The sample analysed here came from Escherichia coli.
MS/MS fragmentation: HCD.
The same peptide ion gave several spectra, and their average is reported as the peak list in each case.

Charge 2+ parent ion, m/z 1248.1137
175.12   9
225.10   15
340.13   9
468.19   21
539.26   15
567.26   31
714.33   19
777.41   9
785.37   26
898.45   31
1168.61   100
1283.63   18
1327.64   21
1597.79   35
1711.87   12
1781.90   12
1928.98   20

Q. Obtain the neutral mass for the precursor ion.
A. The value is 2494.213 Da, the product of (m/z − 1.00728) and 2.

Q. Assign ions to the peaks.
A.
  175.12 y1
  777.41 y7
  1168.61 y10
  1283.63 y11
  1597.79 y14
  1781.90 y16
  1928.98 y17
  225.10 b2
  340.13 b3
  468.19 b4
  567.26 b5
  714.33 b6
  785.37 b7
  898.45 b8
  1327.64 b12
  539.26 a5

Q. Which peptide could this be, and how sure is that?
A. HSDQVFAISNIDPFFESSVLSR
Estimated confidence: confident, 99%

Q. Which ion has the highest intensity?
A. At m/z 1168.61: y10, corresponding to the last 10 residues (PFFESSVLSR), charge 1+.

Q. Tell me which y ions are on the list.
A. y1, y7, y10, y11, y14, y16 and y17.

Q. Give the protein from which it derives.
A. Nitrite reductase (NADH) small subunit (nirD, P0A9I8), residues 35 to 56.

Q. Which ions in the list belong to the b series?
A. b2, b3, b4, b5, b6, b7, b8 and b12.